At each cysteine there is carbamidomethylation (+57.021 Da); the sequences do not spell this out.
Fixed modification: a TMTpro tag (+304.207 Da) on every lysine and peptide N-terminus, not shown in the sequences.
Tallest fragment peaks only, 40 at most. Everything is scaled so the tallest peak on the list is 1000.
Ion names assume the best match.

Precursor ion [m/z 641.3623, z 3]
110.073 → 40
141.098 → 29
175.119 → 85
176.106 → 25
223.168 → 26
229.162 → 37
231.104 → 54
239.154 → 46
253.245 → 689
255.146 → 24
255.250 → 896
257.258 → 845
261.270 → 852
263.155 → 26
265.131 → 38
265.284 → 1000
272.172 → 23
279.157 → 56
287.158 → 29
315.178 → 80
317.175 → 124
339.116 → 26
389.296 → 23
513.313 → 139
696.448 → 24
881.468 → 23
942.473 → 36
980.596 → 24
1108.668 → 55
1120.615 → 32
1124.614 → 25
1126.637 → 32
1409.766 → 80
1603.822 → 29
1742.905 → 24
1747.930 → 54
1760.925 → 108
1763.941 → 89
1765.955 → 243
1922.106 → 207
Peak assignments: y1 +R 175.119; y2 +P 272.172; y4 +QL 513.313; y7 +QWD 942.473; b3 +NKE 980.596; b4 +Q 1108.668; b6 +WD 1409.766; b9 +QLP 1747.930; y2-NH3 255.146
Assignment: NKEQWDQLPR (very likely)
PTMs: only the fixed ones; Calculated mass: 1921.0667 Da; Error: -0.8 ppm; Bonds covered: 5 of 9; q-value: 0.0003; Residues the ladder does not order: N1-E3, W5-D6, Q7-L8

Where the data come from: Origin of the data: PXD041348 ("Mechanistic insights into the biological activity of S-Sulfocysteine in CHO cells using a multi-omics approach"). The sample analysed here came from Cricetulus griseus. Experimental condition: run type: fraction series; strain: CHO-K1 GS; material: cells; extract: tryptic peptides, high pH reversed-phase fraction; fraction: fraction 3. Proteolytic enzyme: trypsin. The data come from timsTOF Pro.